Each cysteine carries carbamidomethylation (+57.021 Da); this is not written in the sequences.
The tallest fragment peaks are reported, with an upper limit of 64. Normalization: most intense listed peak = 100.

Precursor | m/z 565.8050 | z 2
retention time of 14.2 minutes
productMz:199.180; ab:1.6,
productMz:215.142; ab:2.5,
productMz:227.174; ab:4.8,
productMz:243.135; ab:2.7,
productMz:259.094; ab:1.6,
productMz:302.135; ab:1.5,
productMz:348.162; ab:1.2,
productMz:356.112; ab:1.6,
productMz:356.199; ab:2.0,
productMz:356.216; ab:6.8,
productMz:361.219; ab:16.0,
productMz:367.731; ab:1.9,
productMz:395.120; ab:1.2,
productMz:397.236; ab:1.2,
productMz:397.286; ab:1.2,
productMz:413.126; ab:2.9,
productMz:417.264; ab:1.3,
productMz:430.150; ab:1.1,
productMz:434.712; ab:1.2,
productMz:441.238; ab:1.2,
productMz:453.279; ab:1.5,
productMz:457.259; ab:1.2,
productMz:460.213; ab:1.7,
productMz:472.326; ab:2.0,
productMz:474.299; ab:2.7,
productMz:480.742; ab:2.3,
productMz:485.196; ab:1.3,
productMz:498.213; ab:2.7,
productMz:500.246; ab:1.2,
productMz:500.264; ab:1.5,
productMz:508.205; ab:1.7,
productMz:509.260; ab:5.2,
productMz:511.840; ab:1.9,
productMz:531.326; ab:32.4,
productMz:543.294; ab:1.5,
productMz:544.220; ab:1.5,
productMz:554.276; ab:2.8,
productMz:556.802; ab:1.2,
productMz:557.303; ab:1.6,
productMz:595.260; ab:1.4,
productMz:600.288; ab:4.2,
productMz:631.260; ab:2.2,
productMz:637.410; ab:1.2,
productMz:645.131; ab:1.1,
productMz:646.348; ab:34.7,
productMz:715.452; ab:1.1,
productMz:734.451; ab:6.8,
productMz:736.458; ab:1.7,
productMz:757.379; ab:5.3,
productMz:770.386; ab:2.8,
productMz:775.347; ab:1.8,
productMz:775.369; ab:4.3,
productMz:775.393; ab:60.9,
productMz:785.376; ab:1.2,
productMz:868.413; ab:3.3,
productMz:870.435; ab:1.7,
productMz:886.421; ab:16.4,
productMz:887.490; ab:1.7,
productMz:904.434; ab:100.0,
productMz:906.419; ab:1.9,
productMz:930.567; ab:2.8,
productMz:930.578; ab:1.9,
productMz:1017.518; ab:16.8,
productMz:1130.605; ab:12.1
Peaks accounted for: 904.434 is y8, 775.393 is y7, 646.348 is y6, 531.326 is y5, 1017.518 is y9, 886.421 is y8-H2O, 361.219 is y3, 1130.605 is precursor, 356.216 is b3, 757.379 is y7-H2O, 509.260 is y9²⁺, 227.174 is b2, 600.288 is b5, 770.386 is b7, 243.135 is int LE, 474.299 is y4, 259.094 is int EE, 199.180 is a2, 500.264 is y9-H2O²⁺, 556.802 is precursor-H2O²⁺
Top candidate: ILEEDGISVR - 99%
Formula: C48H83N13O18 | Precursor mass error: -2.2 ppm | Backbone bonds with an ion: 7 of 9 | Species: Akkermansia muciniphila | Order taken from the database: S8-R10

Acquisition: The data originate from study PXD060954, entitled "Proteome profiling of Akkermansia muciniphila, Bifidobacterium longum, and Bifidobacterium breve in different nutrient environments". The specimen is from Akkermansia muciniphila ATCC BAA-835. Recorded for this sample: strain: ATCC BAA-835; treatment: monoculture; medium: BHI base medium; material: cell pellet; time: 24 h. The digest was prepared with trypsin. The peptides were measured on timsTOF Pro.